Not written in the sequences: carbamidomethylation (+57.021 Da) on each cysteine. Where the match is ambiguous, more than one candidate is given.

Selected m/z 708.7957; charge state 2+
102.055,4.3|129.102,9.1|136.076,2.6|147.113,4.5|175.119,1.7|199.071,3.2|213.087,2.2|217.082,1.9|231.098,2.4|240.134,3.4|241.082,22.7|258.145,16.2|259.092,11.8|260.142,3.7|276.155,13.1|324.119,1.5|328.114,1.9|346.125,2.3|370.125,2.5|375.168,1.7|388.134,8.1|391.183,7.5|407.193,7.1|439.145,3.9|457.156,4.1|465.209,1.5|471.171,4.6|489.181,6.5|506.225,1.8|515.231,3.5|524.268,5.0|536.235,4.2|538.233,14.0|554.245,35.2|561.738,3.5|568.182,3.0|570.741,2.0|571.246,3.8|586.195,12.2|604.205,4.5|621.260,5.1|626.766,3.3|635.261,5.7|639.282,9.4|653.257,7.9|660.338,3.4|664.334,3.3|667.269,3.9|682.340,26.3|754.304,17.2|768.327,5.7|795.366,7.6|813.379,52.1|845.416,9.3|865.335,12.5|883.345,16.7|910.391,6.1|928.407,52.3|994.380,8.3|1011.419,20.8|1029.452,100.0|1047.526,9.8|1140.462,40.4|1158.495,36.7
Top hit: (ac)-SEETDMKYDEK
Assignment confidence: very strong, 99%
Modified residues: acetylation on the N-terminus; Chemical formula: C58H89N13O26S; Theoretical neutral mass: 1415.5762 Da; Intensity explained: 71%; Backbone bonds with an ion: 9 of 10; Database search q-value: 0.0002; Protein match: H/ACA ribonucleoprotein complex subunit 2 (PPAR00522_LOCUS16426, A0A7S0VCD9); Precursor neutral mass: 1415.577 Da; Order not fixed by the main ion series: S1-E2
Identified fragments:
y1	147.113
y2	276.155
y3	391.183
y4	554.245
y5	682.340
y6	813.379
y6^2	407.193
y7	928.407
y8	1029.452
y8^2	515.231
y9	1158.495
b2	259.092
b3	388.134
b4	489.181
b5	604.205
y1-H2O	129.102
y2-H2O	258.145
y4-H2O	536.235
y5-H2O	664.334
y6-H2O	795.366
y7-H2O	910.391
y8-H2O^2	506.225
y9-H2O^2	570.741
y10-H2O^2	635.261
b2-H2O	241.082
b3-H2O	370.125
b4-H2O	471.171
b5-H2O	586.195
a1	102.055
a2	231.098
TD-H2O internal	199.071
TD internal	217.082
MK internal	260.142
ETD-H2O internal	328.114
ETD internal	346.125
DMK internal	375.168
DMKY internal	538.233
imm. Y	136.076

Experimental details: Sample origin: Polytomella sp. SAG 198.80. Recorded for this sample: strain: SAG 198.80; material: cells; medium: HBP medium with butyrate (1 gC/L); time: exponential growth phase. Digested with trypsin. Instrument of acquisition: Q Exactive HF.